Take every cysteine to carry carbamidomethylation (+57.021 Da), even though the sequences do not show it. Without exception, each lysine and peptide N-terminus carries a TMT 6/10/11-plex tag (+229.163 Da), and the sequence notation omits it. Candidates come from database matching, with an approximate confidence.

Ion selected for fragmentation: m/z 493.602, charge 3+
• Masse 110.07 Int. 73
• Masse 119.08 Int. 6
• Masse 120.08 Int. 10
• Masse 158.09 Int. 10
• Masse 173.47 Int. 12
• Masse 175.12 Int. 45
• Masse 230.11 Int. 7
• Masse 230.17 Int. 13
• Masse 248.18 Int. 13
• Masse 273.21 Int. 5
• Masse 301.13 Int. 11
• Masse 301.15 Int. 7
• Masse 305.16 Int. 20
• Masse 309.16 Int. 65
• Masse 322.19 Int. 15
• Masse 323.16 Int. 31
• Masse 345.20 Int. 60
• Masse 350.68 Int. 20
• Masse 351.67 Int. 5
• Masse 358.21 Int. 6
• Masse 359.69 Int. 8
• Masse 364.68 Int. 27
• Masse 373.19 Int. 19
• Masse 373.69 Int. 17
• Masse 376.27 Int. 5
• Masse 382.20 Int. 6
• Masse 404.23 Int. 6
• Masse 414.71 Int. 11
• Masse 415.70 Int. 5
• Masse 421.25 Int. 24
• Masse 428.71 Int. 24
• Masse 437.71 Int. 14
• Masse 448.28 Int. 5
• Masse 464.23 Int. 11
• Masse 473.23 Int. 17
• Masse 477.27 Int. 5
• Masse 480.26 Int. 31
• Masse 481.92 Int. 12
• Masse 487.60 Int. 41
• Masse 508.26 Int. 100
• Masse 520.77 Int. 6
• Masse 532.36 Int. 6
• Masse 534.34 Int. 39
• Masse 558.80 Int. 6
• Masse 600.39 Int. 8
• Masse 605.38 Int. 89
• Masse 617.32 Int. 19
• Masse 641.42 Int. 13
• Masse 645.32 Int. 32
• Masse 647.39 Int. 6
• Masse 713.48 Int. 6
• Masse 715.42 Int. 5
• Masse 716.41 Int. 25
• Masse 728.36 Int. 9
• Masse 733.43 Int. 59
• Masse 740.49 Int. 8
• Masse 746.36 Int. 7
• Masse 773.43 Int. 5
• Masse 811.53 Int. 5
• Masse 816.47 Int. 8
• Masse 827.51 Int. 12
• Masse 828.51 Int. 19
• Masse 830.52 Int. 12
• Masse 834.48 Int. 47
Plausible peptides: {"DYHTQALVFR": "confident"}
Calculated monoisotopic mass: 1477.7881 Da
Bond coverage: 9 of 9
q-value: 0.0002
Protein: nicotinate phosphoribosyltransferase (CTHT_0058370, G0SCT6)
Location: 193-202
Protein's organism: Chaetomium thermophilum
Residues whose order the peaks leave open: none
Fragment ions:
• Masse 110.07 Int. 73 = imm(H)
• Masse 119.08 Int. 6 = unassigned
• Masse 120.08 Int. 10 = imm(F)
• Masse 158.09 Int. 10 = y1-NH3
• Masse 173.47 Int. 12 = unassigned
• Masse 175.12 Int. 45 = y1
• Masse 230.11 Int. 7 = internal TQ
• Masse 230.17 Int. 13 = cleaved tag
• Masse 248.18 Int. 13 = unassigned
• Masse 273.21 Int. 5 = unassigned
• Masse 301.13 Int. 11 = internal YH
• Masse 301.15 Int. 7 = internal TQA
• Masse 305.16 Int. 20 = y2-NH3
• Masse 309.16 Int. 65 = unassigned
• Masse 322.19 Int. 15 = y2
• Masse 323.16 Int. 31 = b3 2+
• Masse 345.20 Int. 60 = b1
• Masse 350.68 Int. 20 = unassigned
• Masse 351.67 Int. 5 = unassigned
• Masse 358.21 Int. 6 = unassigned
• Masse 359.69 Int. 8 = unassigned
• Masse 364.68 Int. 27 = b4-H2O 2+
• Masse 373.19 Int. 19 = unassigned
• Masse 373.69 Int. 17 = b4 2+
• Masse 376.27 Int. 5 = unassigned
• Masse 382.20 Int. 6 = unassigned
• Masse 404.23 Int. 6 = y3-NH3
• Masse 414.71 Int. 11 = unassigned
• Masse 415.70 Int. 5 = unassigned
• Masse 421.25 Int. 24 = y3
• Masse 428.71 Int. 24 = b5-H2O 2+
• Masse 437.71 Int. 14 = b5 2+
• Masse 448.28 Int. 5 = unassigned
• Masse 464.23 Int. 11 = b6-H2O 2+
• Masse 473.23 Int. 17 = b6 2+
• Masse 477.27 Int. 5 = y8-H2O 2+
• Masse 480.26 Int. 31 = a2
• Masse 481.92 Int. 12 = unassigned
• Masse 487.60 Int. 41 = parent-H2O 3+
• Masse 508.26 Int. 100 = b2
• Masse 520.77 Int. 6 = b7-H2O 2+
• Masse 532.36 Int. 6 = unassigned
• Masse 534.34 Int. 39 = y4
• Masse 558.80 Int. 6 = y9-H2O 2+
• Masse 600.39 Int. 8 = unassigned
• Masse 605.38 Int. 89 = y5
• Masse 617.32 Int. 19 = a3
• Masse 641.42 Int. 13 = unassigned
• Masse 645.32 Int. 32 = b3
• Masse 647.39 Int. 6 = unassigned
• Masse 713.48 Int. 6 = unassigned
• Masse 715.42 Int. 5 = unassigned
• Masse 716.41 Int. 25 = y6-NH3
• Masse 728.36 Int. 9 = b4-H2O
• Masse 733.43 Int. 59 = y6
• Masse 740.49 Int. 8 = unassigned
• Masse 746.36 Int. 7 = b4
• Masse 773.43 Int. 5 = unassigned
• Masse 811.53 Int. 5 = unassigned
• Masse 816.47 Int. 8 = y7-H2O
• Masse 827.51 Int. 12 = unassigned
• Masse 828.51 Int. 19 = unassigned
• Masse 830.52 Int. 12 = unassigned
• Masse 834.48 Int. 47 = y7

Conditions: Organism of origin: Thermochaetoides thermophila. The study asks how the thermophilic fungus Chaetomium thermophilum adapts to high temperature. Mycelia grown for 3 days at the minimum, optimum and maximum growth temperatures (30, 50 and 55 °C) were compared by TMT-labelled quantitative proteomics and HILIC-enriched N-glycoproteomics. The sample: strain: CGMCC 3.17990; material: mycelium; medium: CCM medium; time: 3 days growth; temperature: 30, 50 and 55 °C mixed in one TMT set; fraction: 10. The protease here was trypsin. The fragmentation method was HCD, and the measurements were made on Q Exactive Plus.